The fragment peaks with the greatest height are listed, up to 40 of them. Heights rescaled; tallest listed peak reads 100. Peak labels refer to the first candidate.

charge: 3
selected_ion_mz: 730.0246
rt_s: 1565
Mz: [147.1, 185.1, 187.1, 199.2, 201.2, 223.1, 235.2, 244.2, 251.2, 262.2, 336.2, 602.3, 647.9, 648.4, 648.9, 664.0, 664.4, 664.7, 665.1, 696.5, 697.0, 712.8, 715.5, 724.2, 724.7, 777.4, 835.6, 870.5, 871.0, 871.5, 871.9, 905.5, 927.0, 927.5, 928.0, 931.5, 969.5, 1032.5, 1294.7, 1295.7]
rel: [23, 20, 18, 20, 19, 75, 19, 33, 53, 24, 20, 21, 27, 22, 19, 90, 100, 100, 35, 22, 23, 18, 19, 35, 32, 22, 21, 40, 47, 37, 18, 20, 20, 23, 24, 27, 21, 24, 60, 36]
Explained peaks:
y1	147.1
y2	262.2
y8	969.5
y12	1294.7
y12 2+	647.9
y14 2+	777.4
y16 2+	870.5
y17 2+	927.0
y18 3+	664.4
y19 3+	696.5
b2	199.2
b3	336.2
y2-H2O	244.2
parent-H2O 3+	724.2
y12 isotope	1295.7
First choice: TPHIADMKPGGNYVMNSLDK 0.90
Theoretical neutral mass: 2187.0453 Da
Matched intensity: 38%
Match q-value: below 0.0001
Protein: Dihydroxy-acid dehydratase (ilvD, A9A271)
Residues: 300-319
Species: Nitrosopumilus maritimus

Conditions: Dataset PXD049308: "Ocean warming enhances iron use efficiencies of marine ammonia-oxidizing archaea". Species: Nitrosopumilus maritimus SCM1. The sample: strain: SCM1; material: whole cells; medium: trace metal clean medium with 1 mM ammonia. Protein cleavage by trypsin. Note that the instrument was Orbitrap Fusion. Fragment masses are of low resolution, good to about 0.5 m/z.